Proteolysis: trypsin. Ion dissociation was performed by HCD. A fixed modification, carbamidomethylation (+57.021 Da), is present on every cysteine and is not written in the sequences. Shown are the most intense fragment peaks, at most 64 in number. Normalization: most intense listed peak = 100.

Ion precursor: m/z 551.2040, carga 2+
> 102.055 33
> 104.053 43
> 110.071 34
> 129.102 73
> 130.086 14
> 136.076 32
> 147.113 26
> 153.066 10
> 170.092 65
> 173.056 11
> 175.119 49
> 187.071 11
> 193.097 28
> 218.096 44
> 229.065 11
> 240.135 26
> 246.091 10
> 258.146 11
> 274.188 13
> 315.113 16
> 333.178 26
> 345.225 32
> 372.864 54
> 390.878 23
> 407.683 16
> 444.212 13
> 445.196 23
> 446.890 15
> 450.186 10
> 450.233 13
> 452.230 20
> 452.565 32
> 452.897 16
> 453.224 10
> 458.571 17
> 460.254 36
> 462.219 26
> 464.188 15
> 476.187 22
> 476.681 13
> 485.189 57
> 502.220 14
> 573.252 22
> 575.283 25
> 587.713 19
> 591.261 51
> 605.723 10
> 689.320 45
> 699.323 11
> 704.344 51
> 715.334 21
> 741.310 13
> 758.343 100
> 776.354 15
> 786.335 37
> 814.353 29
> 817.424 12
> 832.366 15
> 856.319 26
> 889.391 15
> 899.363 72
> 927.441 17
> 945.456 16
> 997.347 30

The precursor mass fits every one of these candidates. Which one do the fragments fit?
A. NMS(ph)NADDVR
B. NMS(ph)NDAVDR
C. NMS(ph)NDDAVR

Answer: C

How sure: 99%
Identified fragments: imm. M = 104.053, y1 = 175.119, a2 = 218.096, b2-NH3 = 229.065, b2 = 246.091, y2 = 274.188, b3-H3PO4 = 315.113, y3 = 345.225, y8-H3PO4 2+ = 445.196, y4 = 460.254, precursor-H3PO4 2+ = 502.220, y5 = 575.283, y6 = 689.320, y7-H3PO4 = 758.343, y7 = 856.319, y8-H3PO4 = 889.391